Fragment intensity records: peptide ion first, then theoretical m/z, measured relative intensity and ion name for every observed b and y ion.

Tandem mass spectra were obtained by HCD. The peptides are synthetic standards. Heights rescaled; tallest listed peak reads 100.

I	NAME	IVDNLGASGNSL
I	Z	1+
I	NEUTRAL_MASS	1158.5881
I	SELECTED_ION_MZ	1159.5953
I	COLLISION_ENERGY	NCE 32
> 213.160;51 "b2"
> 328.187;32 "b3"
> 442.230;100 "b4"
> 477.230;25 "y5"
> 555.314;54 "b5"
> 605.289;29 "y7"
END

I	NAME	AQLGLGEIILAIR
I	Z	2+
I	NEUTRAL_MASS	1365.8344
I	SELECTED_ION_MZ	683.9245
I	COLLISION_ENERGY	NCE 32
> 175.119;10 "y1"
> 200.103;95 "b2"
> 288.203;6 "y2"
> 313.187;12 "b3"
> 359.240;12 "y3"
> 370.208;12 "b4"
> 472.324;13 "y4"
> 483.293;3 "b5"
> 540.314;1 "b6"
> 584.377;3 "y11^2+"
> 585.408;20 "y5"
> 669.357;2 "b7"
> 698.492;24 "y6"
> 782.441;2 "b8"
> 827.535;15 "y7"
> 884.556;100 "y8"
> 895.525;1 "b9"
> 997.640;21 "y9"
> 1054.662;85 "y10"
> 1167.746;63 "y11"
END

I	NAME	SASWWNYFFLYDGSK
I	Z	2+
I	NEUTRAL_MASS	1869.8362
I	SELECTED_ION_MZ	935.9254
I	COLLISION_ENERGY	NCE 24
> 147.113;4 "y1"
> 159.076;12 "b2"
> 234.145;4 "y2"
> 246.108;18 "b3"
> 291.166;18 "y3"
> 406.193;32 "y4"
> 432.188;19 "b4"
> 569.257;46 "y5"
> 618.267;16 "b5"
> 682.341;32 "y6"
> 720.335;7 "y11^2+"
> 732.310;6 "b6"
> 813.375;12 "y12^2+"
> 829.409;51 "y7"
> 856.891;6 "y13^2+"
> 895.373;12 "b7"
> 976.477;72 "y8"
> 1042.442;4 "b8"
> 1139.541;51 "y9"
> 1189.510;4 "b9"
> 1253.584;100 "y10"
> 1302.594;3 "b10"
> 1439.663;79 "y11"
> 1465.658;1 "b11"
> 1625.742;6 "y12"
> 1712.774;4 "y13"
> 1724.738;2 "b14"
END

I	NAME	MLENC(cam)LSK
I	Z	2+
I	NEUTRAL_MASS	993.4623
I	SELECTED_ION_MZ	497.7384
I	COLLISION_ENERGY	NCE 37
> 147.113;21 "y1"
> 234.145;56 "y2"
> 245.132;25 "b2"
> 347.229;30 "y3"
> 507.260;38 "y4"
> 621.302;52 "y5"
> 750.345;100 "y6"
> 761.332;2 "b6"
> 863.429;60 "y7"
END

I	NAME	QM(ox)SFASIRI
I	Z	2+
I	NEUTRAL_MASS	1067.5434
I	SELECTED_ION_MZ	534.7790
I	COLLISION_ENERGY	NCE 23
> 132.102;4 "y1"
> 276.101;17 "b2"
> 288.203;26 "y2"
> 401.287;17 "y3"
> 469.232;27 "b8^2+"
> 488.319;76 "y4"
> 559.356;100 "y5"
> 706.425;10 "y6"
> 793.457;66 "y7"
> 940.492;5 "y8"
END

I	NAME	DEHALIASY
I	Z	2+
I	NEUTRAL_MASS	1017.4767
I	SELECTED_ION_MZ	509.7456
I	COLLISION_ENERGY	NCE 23
> 182.081;100 "y1"
> 245.077;1 "b2"
> 269.113;100 "y2"
> 340.150;14 "y3"
> 375.693;4 "b7^2+"
> 382.136;6 "b3"
> 419.209;8 "b8^2+"
> 453.173;22 "b4"
> 453.234;2 "y4"
> 566.257;50 "b5"
> 679.341;70 "b6"
> 750.378;98 "b7"
> 837.410;57 "b8"
END

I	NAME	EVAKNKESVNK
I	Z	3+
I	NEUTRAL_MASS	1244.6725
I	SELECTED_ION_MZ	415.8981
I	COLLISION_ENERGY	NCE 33
> 147.113;100 "y1"
> 261.156;55 "y2"
> 352.701;11 "y6^2+"
> 447.256;41 "y4"
> 473.769;16 "y8^2+"
> 509.288;43 "y9^2+"
> 558.822;13 "y10^2+"
> 576.299;32 "y5"
> 670.388;10 "b6"
> 818.437;34 "y7"
END

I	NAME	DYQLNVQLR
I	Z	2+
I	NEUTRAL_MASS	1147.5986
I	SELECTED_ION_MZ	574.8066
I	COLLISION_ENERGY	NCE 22
> 175.119;15 "y1"
> 279.098;38 "b2"
> 288.203;19 "y2"
> 315.190;1 "y5^2+"
> 371.732;1 "y6^2+"
> 407.156;70 "b3"
> 416.262;46 "y3"
> 435.761;59 "y7^2+"
> 515.330;32 "y4"
> 517.293;7 "y8^2+"
> 520.240;22 "b4"
> 629.373;91 "y5"
> 634.283;8 "b5"
> 733.352;13 "b6"
> 742.457;100 "y6"
> 861.410;2 "b7"
> 870.516;41 "y7"
> 974.494;3 "b8"
END

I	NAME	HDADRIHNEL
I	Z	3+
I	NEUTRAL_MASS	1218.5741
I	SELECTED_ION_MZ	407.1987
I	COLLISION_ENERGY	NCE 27
> 132.102;21 "y1"
> 253.093;21 "b2"
> 298.133;14 "b5^2+"
> 324.130;2 "b3"
> 354.675;8 "b6^2+"
> 375.187;1 "y3"
> 391.219;2 "y6^2+"
> 423.204;100 "b7^2+"
> 439.157;6 "b4"
> 480.226;100 "b8^2+"
> 484.251;4 "y8^2+"
> 541.765;9 "y9^2+"
> 544.747;69 "b9^2+"
> 595.258;3 "b5"
> 708.342;15 "b6"
> 845.401;3 "b7"
END

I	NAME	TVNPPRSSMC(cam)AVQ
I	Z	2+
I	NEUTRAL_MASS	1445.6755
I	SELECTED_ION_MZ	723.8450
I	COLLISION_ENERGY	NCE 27
> 147.076;100 "y1"
> 201.123;41 "b2"
> 246.145;48 "y2"
> 315.166;37 "b3"
> 477.213;9 "y4"
> 565.758;8 "b10^2+"
> 566.766;67 "y10^2+"
> 601.276;47 "b11^2+"
> 623.787;21 "y11^2+"
> 650.810;20 "b12^2+"
> 970.477;15 "b9"
> 1035.471;12 "y9"
> 1130.508;17 "b10"
> 1132.524;61 "y10"
> 1201.545;58 "b11"
> 1246.567;32 "y11"
> 1300.614;80 "b12"
END

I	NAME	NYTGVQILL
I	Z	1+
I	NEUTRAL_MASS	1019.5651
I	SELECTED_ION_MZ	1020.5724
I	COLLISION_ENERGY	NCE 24
> 245.186;1 "y2"
> 278.114;4 "b2"
> 358.270;1 "y3"
> 379.161;2 "b3"
> 436.183;5 "b4"
> 486.329;23 "y4"
> 535.251;21 "b5"
> 585.397;1 "y5"
> 642.419;2 "y6"
> 663.310;35 "b6"
> 743.466;14 "y7"
> 776.394;100 "b7"
> 889.478;62 "b8"
> 906.529;2 "y8"
END

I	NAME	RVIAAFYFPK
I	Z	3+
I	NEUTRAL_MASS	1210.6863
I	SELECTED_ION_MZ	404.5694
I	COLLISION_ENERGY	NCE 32
> 147.113;18 "y1"
> 244.166;100 "y2"
> 256.177;17 "b2"
> 351.186;2 "y5^2+"
> 369.261;37 "b3"
> 391.234;25 "y3"
> 440.298;65 "b4"
> 511.335;59 "b5"
> 554.297;21 "y4"
> 658.404;31 "b6"
> 701.366;12 "y5"
> 821.467;2 "b7"
END